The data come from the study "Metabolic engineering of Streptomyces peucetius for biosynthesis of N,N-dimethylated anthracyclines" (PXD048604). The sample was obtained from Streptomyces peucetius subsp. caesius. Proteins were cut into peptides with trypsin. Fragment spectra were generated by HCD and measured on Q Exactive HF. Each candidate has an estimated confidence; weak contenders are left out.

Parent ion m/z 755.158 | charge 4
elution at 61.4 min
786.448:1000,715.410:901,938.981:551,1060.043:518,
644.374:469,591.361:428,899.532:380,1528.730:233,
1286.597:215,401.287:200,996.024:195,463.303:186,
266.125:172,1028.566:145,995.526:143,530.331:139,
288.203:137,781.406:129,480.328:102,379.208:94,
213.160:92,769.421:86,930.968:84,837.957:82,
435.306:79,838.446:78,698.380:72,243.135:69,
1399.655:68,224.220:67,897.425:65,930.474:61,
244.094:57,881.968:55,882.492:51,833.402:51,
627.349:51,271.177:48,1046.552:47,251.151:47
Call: VLIHQPSSQTGREQLSDLEIAANEILR [confident]
Mods: none
Molecular formula: C129H217N39O44
Calculated mass: 3016.5942 Da
Matched intensity: 86%
From protein: ATP-dependent Clp protease proteolytic subunit (clpP, A0ABY6I8N9)
Position in protein: 142-168
Taxon: Streptomyces peucetius
Stretches of unproven order: V1-L2, I3-H4, P6-Q14, S16-D17, L26-R27
Annotation:
213.160 b2
243.135 int. LE
244.094 int. NE
251.151 int. IH
266.125 int. HQ
271.177 y2-NH3
288.203 y2
379.208 int. IHQ
401.287 y3
435.306 a4
463.303 b4
530.331 y4
591.361 b5
627.349 y5-NH3
644.374 y5
698.380 y6-NH3
715.410 y6
769.421 y7-NH3
781.406 b14++
786.448 y7
837.957 b15++
899.532 y8
930.474 b17-NH3++
930.968 b17-NH3++ 13C
938.981 b17++
995.526 b18++
996.024 b18++ 13C
1028.566 y9
1060.043 b19++